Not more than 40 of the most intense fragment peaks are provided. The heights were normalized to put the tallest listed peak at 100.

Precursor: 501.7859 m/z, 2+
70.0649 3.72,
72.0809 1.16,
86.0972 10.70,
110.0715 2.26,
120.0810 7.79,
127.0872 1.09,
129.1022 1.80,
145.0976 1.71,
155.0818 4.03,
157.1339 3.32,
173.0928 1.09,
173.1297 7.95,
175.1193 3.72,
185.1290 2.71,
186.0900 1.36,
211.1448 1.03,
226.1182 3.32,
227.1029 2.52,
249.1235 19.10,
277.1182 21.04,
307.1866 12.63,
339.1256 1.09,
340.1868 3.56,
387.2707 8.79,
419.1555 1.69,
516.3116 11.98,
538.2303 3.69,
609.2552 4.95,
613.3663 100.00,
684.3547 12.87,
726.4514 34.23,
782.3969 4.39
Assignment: FELPELVR
Estimated probability: 99%
Other candidates: -
Formula: C47H75N11O13; Calculated monoisotopic mass: 1001.5546 Da; Mass error: +2.7 ppm; Explained intensity: 80%; Backbone bonds with an ion: 5 of 7; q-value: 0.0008; Protein: BTB/POZ domain-containing protein KCTD12 (Kctd12, Q6WVG3); Taxon: Mus musculus; Specificity: one end was not made by the enzyme; Order not shown by the fragments: F1-E2, L6-V7
Fragment annotation: [(70.0649, "immonium P"), (72.0809, "immonium V"), (86.0972, "immonium L/I"), (120.0810, "immonium F"), (175.1193, "y1+"), (211.1448, "int. LP"), (227.1029, "int. PE"), (249.1235, "a2+"), (277.1182, "b2+"), (307.1866, "y5++"), (340.1868, "int. ELP"), (387.2707, "y3+"), (516.3116, "y4+"), (613.3663, "y5+"), (726.4514, "y6+")]

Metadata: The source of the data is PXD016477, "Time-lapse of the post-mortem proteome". The origin of the sample is Mus musculus. Sample details: strain: CBB6F1; material: mandible (dentary); genotype: wild type; treatment: post-mortem at 21 °C; time: 24 h post-mortem. enzyme=trypsin. Instrument = Q Exactive.